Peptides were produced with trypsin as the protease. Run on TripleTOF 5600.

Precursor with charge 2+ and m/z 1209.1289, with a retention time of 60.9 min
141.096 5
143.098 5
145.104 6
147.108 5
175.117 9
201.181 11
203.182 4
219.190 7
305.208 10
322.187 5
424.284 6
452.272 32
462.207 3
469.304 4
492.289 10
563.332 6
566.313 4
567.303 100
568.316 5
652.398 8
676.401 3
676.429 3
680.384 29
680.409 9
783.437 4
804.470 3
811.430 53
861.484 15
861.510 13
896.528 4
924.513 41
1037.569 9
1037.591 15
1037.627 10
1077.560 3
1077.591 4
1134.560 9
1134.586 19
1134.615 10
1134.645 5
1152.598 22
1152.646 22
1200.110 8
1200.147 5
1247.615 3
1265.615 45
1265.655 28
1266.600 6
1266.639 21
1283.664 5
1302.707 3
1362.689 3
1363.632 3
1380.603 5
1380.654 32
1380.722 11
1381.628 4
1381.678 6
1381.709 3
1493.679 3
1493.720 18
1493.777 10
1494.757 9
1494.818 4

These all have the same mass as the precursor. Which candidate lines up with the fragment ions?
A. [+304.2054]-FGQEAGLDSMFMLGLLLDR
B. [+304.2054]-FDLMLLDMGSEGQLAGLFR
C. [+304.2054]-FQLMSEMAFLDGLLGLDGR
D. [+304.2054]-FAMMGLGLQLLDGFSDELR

B, namely [+304.2054]-FDLMLLDMGSEGQLAGLFR.

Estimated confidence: 99%
Ion assignments:
* 175.117 = y1
* 322.187 = y2
* 492.289 = y4
* 563.332 = y5
* 676.401 = y6
* 804.470 = y7
* 861.484 = y8
* 1077.560 = y10
* 1134.586 = y11
* 1265.615 = y12
* 1380.654 = y13
* 1493.720 = y14
* 452.272 = b1
* 567.303 = b2
* 680.384 = b3
* 811.430 = b4
* 924.513 = b5
* 1037.591 = b6
* 1152.646 = b7
* 1283.664 = b8
* 1247.615 = y12-H2O
* 1363.632 = y13-NH3
* 1134.615 = b7-H2O
* 1265.655 = b8-H2O
* 424.284 = a1
* 652.398 = a3
* 1200.110 = p-H2O^2+
* 305.208 = tag ion